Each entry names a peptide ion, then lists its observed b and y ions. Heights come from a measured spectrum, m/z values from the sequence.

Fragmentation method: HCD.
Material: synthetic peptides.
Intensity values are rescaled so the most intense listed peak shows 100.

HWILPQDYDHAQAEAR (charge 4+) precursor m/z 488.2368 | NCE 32
* 175.119[24] [y1]
* 246.156[36] [y2]
* 324.146[65] [b2]
* 391.699[34] [y7 2+]
* 437.230[100] [b3]
* 446.236[20] [y4]
* 449.212[19] [y8 2+]
* 467.544[32] [y12 3+]
* 530.744[22] [y9 2+]
* 550.314[84] [b4]
* 574.294[38] [y5]
* 588.257[59] [y10 2+]
* 645.331[54] [y6]
* 647.366[6] [b5]
* 652.287[13] [y11 2+]
* 700.813[30] [y12 2+]
* 782.390[20] [y7]
* 897.417[10] [y8]
* 1060.481[5] [y9]
* 1175.508[8] [y10]

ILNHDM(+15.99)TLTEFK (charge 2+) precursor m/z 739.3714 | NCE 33
* 147.113[76] [y1]
* 227.175[15] [b2]
* 294.181[100] [y2]
* 341.218[15] [b3]
* 423.224[21] [y3]
* 524.271[28] [y4]
* 569.266[27] [y9 2+]
* 593.304[19] [b5]
* 626.287[21] [y10 2+]
* 682.829[11] [y11 2+]
* 885.439[11] [y7]
* 954.471[10] [b8]
* 1000.466[18] [y8]
* 1184.562[18] [b10]
* 1251.567[10] [y10]

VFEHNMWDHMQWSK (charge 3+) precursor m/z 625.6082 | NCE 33
* 147.113[70] [y1]
* 234.145[70] [y2]
* 247.144[70] [b2]
* 376.187[6] [b3]
* 408.695[50] [y6 2+]
* 420.224[58] [y3]
* 466.208[9] [y7 2+]
* 513.246[14] [b4]
* 548.283[28] [y4]
* 559.248[14] [y8 2+]
* 598.751[32] [b9 2+]
* 624.768[15] [y9 2+]
* 627.289[17] [b5]
* 664.271[15] [b10 2+]
* 679.323[53] [y5]
* 681.790[38] [y10 2+]
* 728.300[30] [b11 2+]
* 750.319[100] [y11 2+]
* 758.329[22] [b6]
* 814.840[47] [y12 2+]
* 816.382[40] [y6]
* 821.340[8] [b12 2+]
* 864.856[3] [b13 2+]
* 888.375[40] [y13 2+]
* 931.409[36] [y7]
* 1059.435[24] [b8]
* 1117.488[27] [y8]
* 1196.494[4] [b9]
* 1248.529[17] [y9]
* 1327.535[3] [b10]
* 1362.572[20] [y10]

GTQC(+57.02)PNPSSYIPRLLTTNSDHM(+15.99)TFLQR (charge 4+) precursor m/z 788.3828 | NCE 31
* 159.076[13] [b2]
* 175.119[19] [y1]
* 287.135[31] [b3]
* 303.178[3] [y2]
* 355.171[2] [y8 3+]
* 416.262[3] [y3]
* 447.166[38] [b4]
* 474.740[19] [y7 2+]
* 532.253[2] [y8 2+]
* 563.330[8] [y4]
* 649.335[10] [y16 3+]
* 664.378[12] [y5]
* 683.314[4] [y11 2+]
* 687.030[6] [y17 3+]
* 741.384[5] [y18 3+]
* 770.395[9] [y19 3+]
* 790.380[4] [y13 2+]
* 799.406[5] [y20 3+]
* 811.413[21] [y6]
* 831.757[100] [y21 3+]
* 869.771[26] [y22 3+]
* 902.122[74] [y23 3+]
* 948.472[12] [y7]
* 950.118[12] [b25 3+]
* 955.465[27] [y24 3+]
* 973.499[16] [y16 2+]
* 992.804[7] [b26 3+]
* 1030.041[4] [y17 2+]
* 1111.573[9] [y18 2+]
* 1155.089[10] [y19 2+]
* 1198.605[9] [y20 2+]
* 1247.131[59] [y21 2+]
* 1304.153[4] [y22 2+]

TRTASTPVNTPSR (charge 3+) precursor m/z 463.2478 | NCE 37
* 175.119[22] [y1]
* 180.106[3] [y3 2+]
* 258.156[4] [b2]
* 262.151[4] [y2]
* 358.190[1] [b7 2+]
* 359.204[32] [y3]
* 385.711[3] [y7 2+]
* 430.241[8] [b4]
* 460.251[14] [y4]
* 517.273[11] [b5]
* 574.294[100] [y5]
* 618.321[67] [b6]
* 673.363[17] [y6]
* 770.416[12] [y7]
* 814.442[6] [b8]
* 928.485[3] [b9]

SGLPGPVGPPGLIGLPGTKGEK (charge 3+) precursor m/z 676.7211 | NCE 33
* 145.061[1] [b2]
* 147.113[9] [y1]
* 258.145[3] [b3]
* 333.177[6] [y3]
* 355.198[31] [b4]
* 358.701[33] [y7 2+]
* 415.243[2] [y8 2+]
* 443.753[5] [y9 2+]
* 461.272[6] [y4]
* 500.295[4] [y10 2+]
* 509.272[8] [b6]
* 619.341[8] [y6]
* 633.874[5] [y13 2+]
* 682.401[5] [y14 2+]
* 710.912[3] [y15 2+]
* 716.394[100] [y7]
* 760.446[10] [y16 2+]
* 762.414[9] [b9]
* 808.972[4] [y17 2+]
* 829.478[10] [y8]
* 837.483[54] [y18 2+]
* 886.009[8] [y19 2+]
* 886.499[45] [y9]
* 916.489[20] [b11]
* 999.583[15] [y10]
* 1029.573[18] [b12]
* 1169.689[3] [y12]
* 1199.678[8] [b14]
* 1266.742[7] [y13]